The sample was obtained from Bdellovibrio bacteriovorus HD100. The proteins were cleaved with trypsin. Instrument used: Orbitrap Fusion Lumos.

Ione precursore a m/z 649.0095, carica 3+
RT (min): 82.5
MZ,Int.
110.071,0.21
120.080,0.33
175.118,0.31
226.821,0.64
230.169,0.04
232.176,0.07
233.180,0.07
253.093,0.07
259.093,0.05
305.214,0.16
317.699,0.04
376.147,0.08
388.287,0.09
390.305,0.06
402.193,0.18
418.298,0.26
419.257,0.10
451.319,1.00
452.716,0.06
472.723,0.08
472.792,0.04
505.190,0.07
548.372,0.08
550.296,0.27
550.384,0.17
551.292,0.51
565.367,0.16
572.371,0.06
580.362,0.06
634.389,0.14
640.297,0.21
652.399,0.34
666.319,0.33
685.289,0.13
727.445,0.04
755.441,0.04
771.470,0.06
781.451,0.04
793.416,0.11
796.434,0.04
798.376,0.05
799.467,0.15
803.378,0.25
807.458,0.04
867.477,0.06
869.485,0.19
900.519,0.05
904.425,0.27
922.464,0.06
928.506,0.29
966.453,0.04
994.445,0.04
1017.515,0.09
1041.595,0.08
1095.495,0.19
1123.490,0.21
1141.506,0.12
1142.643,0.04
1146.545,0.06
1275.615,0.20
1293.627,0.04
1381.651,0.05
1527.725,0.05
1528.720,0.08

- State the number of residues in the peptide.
  14 residues.

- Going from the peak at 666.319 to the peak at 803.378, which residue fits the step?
  The difference is 137.059, which corresponds to histidine (H), residue mass 137.059.

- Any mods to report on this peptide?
  Yes, the peptide carries a TMTpro tag on the N-terminus.

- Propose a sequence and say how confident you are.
  (+304.21)-IFSFELTHDGATFR, 0.99

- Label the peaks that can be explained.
  175.118 (y1) | 551.292 (y5) | 666.319 (y6) | 803.378 (y7) | 402.193 (y7^2) | 904.425 (y8) | 452.716 (y8^2) | 1017.515 (y9) | 1146.545 (y10) | 1293.627 (y11) | 1527.725 (y13) | 418.298 (b1) | 565.367 (b2) | 652.399 (b3) | 799.467 (b4) | 928.506 (b5) | 1041.595 (b6) | 1142.643 (b7) | 1275.615 (y11-H2O) | 634.389 (b3-H2O) | 781.451 (b4-H2O) | 390.305 (a1) | 771.470 (a4) | 900.519 (a5) | 253.093 (HD internal) | 110.071 (Imm-H) | 120.080 (Imm-F) | 305.214 (intact tag) | 1528.720 (y13 isotope)

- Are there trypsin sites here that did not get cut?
  Zero missed sites.

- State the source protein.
  Uncharacterized protein (Bd0454, Q6MQL1), residues 228 to 241.

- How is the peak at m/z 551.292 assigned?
  The peak at m/z 551.292 comes from y5, that is, the last 5 residues (GATFR), charge 1+.

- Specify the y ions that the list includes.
  y1, y5, y6, y7, y8, y9, y10, y11 and y13.